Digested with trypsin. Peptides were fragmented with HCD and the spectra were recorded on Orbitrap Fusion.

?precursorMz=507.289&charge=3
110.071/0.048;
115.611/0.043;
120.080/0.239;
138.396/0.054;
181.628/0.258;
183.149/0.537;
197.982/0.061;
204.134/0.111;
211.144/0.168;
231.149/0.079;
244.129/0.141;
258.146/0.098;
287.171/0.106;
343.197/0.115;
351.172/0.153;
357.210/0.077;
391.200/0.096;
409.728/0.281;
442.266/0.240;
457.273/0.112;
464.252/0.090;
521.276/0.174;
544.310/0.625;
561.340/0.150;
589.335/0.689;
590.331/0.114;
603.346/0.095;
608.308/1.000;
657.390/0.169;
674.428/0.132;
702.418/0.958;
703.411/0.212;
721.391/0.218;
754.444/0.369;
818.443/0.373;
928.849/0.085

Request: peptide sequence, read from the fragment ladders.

The precursor has m/z 507.289 and charge 3+, which gives a neutral mass of 1518.845 Da.

y ladder (C-terminus first), start = water + proton (19.018):
y2 204.134: +185.116 = a gap that could be G + K
y3 351.172: +147.038 = M(+15.99)
y4 464.252: +113.080 = L/I
y5 521.276: +57.024 = G
y6 608.308: +87.032 = S
y7 721.391: +113.083 = L/I
y8 818.443: +97.052 = P
The gap from the last y ion to the whole peptide (MH+) is 701.41, which corresponds to a stretch of undetermined residues

The b series is read from the N-terminus and starts from a proton (1.007):
b2 244.129: +243.122 = a gap that could be D + K, or R + S
b3 343.197: +99.068 = V
b4 442.266: +99.069 = V
b5 589.335: +147.069 = F
b6 702.418: +113.083 = L/I

From these steps alone: (243.122 Da)VVFLPLSGLM[Oxidation](185.116 Da). L = Leu or Ile.

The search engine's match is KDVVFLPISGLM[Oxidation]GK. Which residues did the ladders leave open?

- KD: calculated 243.122, observed 243.122
- GK: calculated 185.116, observed 185.116
The whole peptide comes to 1518.848 Da, against 1518.845 measured.

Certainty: 99%
Peak annotations: 120.080 Imm-F, 183.149 int. LP-CO, 204.134 y2+, 211.144 int. LP, 244.129 b2+, 258.146 int. ISG, 287.171 y3-CH4SO+, 343.197 b3+, 351.172 y3+, 409.728 y8++, 442.266 b4+, 457.273 y5-CH4SO+, 464.252 y4+, 521.276 y5+, 544.310 y6-CH4SO+, 561.340 a5+, 589.335 b5+, 608.308 y6+, 657.390 y7-CH4SO+, 674.428 a6+, 702.418 b6+, 721.391 y7+, 754.444 y8-CH4SO+, 818.443 y8+